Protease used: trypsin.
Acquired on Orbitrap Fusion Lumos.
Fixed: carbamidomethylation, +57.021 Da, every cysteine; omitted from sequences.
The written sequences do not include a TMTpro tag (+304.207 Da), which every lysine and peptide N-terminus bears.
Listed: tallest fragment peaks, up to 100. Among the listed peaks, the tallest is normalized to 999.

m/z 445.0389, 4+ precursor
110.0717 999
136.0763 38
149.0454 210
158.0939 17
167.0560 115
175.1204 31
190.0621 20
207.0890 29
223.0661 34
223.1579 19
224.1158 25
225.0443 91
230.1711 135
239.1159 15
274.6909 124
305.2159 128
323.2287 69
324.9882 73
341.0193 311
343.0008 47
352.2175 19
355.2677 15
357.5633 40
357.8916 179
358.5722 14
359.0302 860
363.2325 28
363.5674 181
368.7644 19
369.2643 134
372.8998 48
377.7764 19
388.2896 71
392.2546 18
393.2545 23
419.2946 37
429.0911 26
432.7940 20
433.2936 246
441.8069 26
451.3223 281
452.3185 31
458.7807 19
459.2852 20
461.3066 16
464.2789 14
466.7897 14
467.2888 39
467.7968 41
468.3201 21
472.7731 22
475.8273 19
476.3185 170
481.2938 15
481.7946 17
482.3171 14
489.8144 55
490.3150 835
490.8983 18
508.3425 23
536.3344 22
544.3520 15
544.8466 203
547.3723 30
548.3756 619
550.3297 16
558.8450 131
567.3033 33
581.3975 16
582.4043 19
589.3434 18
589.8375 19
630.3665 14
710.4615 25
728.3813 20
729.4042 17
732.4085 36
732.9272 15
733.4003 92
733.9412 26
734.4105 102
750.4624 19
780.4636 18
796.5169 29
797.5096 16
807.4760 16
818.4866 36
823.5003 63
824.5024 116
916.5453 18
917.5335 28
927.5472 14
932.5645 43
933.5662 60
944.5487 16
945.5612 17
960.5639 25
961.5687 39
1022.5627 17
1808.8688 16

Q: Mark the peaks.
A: 451.3223: y1, 548.3756: y2, 274.6909: y2(2+), 369.2643: b1(2+), 433.2936: b2(2+), 490.3150: b3(2+), 558.8450: b4(2+), 372.8998: b4(3+), 550.3297: b4-NH3(2+), 110.0717: immonium H, 305.2159: cleaved tag

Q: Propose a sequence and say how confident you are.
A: KQNHLPK (confidence 99%)

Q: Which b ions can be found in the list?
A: b1, b2, b3 and b4.

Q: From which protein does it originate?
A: Shiftless antiviral inhibitor of ribosomal frameshifting protein homolog (Shfl, Q8CAK3), residues 230 to 236.

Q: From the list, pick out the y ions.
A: y1 and y2.